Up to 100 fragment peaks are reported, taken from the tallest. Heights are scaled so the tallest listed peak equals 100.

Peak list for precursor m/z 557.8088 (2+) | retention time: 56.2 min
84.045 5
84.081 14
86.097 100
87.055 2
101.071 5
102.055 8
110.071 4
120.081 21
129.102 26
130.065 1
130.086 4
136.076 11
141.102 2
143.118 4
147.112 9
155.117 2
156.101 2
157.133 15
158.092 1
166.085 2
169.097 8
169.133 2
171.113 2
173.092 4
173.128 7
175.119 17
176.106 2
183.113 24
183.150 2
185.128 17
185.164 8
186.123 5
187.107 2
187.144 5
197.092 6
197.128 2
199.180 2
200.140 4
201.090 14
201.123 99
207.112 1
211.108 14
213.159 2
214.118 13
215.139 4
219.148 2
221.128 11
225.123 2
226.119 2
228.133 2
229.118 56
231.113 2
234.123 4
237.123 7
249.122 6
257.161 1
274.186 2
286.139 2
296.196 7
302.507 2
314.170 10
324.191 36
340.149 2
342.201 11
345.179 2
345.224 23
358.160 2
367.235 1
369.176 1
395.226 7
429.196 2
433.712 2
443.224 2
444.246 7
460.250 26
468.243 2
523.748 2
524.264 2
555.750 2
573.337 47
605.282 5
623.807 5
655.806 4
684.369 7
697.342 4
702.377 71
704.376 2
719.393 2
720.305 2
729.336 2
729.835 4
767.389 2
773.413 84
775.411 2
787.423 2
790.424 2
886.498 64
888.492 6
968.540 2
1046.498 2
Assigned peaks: 175.119 [y_1 +R] | 274.186 [y_2 +V] | 345.224 [y_3 +A] | 460.250 [y_4 +D] | 573.337 [y_5 +I] | 702.377 [y_6 +E] | 773.413 [y_7 +A] | 886.498 [y_8 +L] | 229.118 [b_2 +EV] | 342.201 [b_3 +L] | 158.092 [y_1-NH3] | 257.161 [y_2-NH3] | 443.224 [y_4-NH3] | 684.369 [y_6-H2O] | 968.540 [y_9-NH3] | 211.108 [b_2-H2O] | 324.191 [b_3-H2O] | 395.226 [b_4-H2O] | 102.055 [a_1] | 201.123 [a_2] | 143.118 [int AV-CO] | 157.133 [int LA-CO] | 171.113 [int AV] | 185.128 [int LA] | 185.164 [int VL-CO] | 213.159 [int VL] | 286.139 [int DAV] | 314.170 [int LAE] | 340.149 [int EID-H2O] | 358.160 [int EID] | 429.196 [int AEID] | 84.045 [imm E-H2O] | 86.097 [imm L/I]
Potential peptides:
  EVLAEIDAVR	almost certain
Calculated mass: 1113.6030 Da
Precursor mass error: +0.1 ppm
Explained intensity: 70%
Bonds covered: 8 of 9
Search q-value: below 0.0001
Protein match: Presequence protease, mitochondrial (100120144, A0A7M7G4T9)
Protein positions: 737-746
Protein's organism: Nasonia vitripennis
Precursor neutral mass: 1113.603 Da
Order taken from the database: E1-V2

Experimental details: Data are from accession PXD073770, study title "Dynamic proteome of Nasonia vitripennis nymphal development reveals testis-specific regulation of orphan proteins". The sample is from Nasonia vitripennis. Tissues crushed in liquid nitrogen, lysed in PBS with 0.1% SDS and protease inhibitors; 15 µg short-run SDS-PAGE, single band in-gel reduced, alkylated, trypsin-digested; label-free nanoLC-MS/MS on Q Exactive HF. The proteins underwent trypsin digestion. Spectra were acquired on Q Exactive HF.